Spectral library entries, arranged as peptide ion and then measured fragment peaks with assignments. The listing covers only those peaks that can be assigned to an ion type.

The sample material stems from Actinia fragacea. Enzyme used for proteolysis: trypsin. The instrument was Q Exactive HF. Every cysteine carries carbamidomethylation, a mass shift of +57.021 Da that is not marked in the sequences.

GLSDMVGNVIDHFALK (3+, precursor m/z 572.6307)
m/z 104.053 | int 291 | label imm M
m/z 120.080 | int 30 | label imm F
m/z 129.102 | int 72 | label y1-H2O
m/z 130.086 | int 68 | label y1-NH3
m/z 143.117 | int 999 | label a2
m/z 147.112 | int 112 | label y1
m/z 171.112 | int 275 | label b2
m/z 172.071 | int 63 | label int GN
m/z 175.071 | int 31 | label int SD-CO
m/z 201.123 | int 26 | label int LS
m/z 203.065 | int 82 | label int SD
m/z 203.120 | int 94 | label int MV-CO
m/z 219.079 | int 49 | label int DM-CO
m/z 231.115 | int 27 | label int MV
m/z 247.073 | int 63 | label int DM
m/z 253.092 | int 21 | label int DH
m/z 258.144 | int 36 | label b3
m/z 260.195 | int 39 | label y2
m/z 271.139 | int 98 | label int VGN
m/z 316.095 | int 31 | label int SDM-H2O
m/z 331.232 | int 45 | label y3
m/z 334.105 | int 197 | label int SDM
m/z 355.159 | int 23 | label b4-H2O
m/z 370.207 | int 20 | label int VGNV
m/z 400.160 | int 25 | label int DHF
m/z 469.254 | int 21 | label int HFAL
m/z 471.197 | int 50 | label int DHFA
m/z 478.300 | int 56 | label y4
m/z 513.244 | int 22 | label int IDHF
m/z 557.303 | int 111 | label y10(2+)
m/z 606.836 | int 52 | label y11(2+)
m/z 607.340 | int 58 | label y11(2+) M+1
m/z 615.358 | int 136 | label y5
m/z 672.357 | int 23 | label y12(2+)
m/z 672.859 | int 23 | label y12(2+) M+1
m/z 730.382 | int 157 | label y6
m/z 773.388 | int 45 | label y14(2+)
m/z 843.468 | int 239 | label y7
m/z 942.539 | int 67 | label y8
m/z 1056.584 | int 45 | label y9
m/z 1096.577 | int 28 | label y10-NH3
m/z 1113.600 | int 266 | label y10
m/z 1212.664 | int 52 | label y11
Confidence: very strong, 99%

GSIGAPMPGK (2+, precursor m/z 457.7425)
m/z 129.102 | int 306 | label y1-H2O
m/z 130.086 | int 114 | label y1-NH3
m/z 145.060 | int 54 | label b2
m/z 147.112 | int 265 | label y1
m/z 204.133 | int 99 | label y2
m/z 226.118 | int 92 | label int GAP
m/z 240.133 | int 102 | label b3-H2O
m/z 258.144 | int 43 | label b3
m/z 283.175 | int 80 | label y3-H2O
m/z 301.185 | int 999 | label y3
m/z 432.225 | int 52 | label y4
m/z 529.277 | int 285 | label y5
m/z 600.313 | int 73 | label y6
m/z 657.335 | int 436 | label y7
Confidence: very strong, 99%